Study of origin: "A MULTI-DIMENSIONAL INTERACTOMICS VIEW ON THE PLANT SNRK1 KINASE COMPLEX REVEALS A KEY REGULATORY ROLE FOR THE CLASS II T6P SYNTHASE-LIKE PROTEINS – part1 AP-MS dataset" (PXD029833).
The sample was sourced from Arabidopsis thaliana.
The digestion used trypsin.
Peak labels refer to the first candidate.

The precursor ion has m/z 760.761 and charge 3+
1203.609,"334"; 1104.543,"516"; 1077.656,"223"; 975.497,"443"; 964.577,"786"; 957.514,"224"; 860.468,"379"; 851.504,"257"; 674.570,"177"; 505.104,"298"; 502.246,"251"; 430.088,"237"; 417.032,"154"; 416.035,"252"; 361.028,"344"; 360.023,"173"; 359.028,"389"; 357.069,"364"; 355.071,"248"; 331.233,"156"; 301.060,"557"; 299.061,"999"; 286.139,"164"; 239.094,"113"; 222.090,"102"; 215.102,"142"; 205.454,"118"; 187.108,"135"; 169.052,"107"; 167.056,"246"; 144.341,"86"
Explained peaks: [(331.233, "y_3 +AIK"), (860.468, "y_8"), (975.497, "y_9 +D"), (1104.543, "y_10 +E"), (1203.609, "y_11 +V"), (215.102, "b_2 +DV"), (286.139, "b_3 +A"), (851.504, "b_9"), (964.577, "b_10 +L"), (1077.656, "b_11 +I"), (187.108, "a_2")]
Best candidate: DVAVGKPIALIVEDAESIEAIK - 90%
Calculated monoisotopic mass: 2279.2624 Da | Cleavages seen: 9 of 21 | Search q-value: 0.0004 | Observed mass: 2279.261 Da | Stretches of unproven order: D1-V2, V4-A9, A15-E19, A20-K22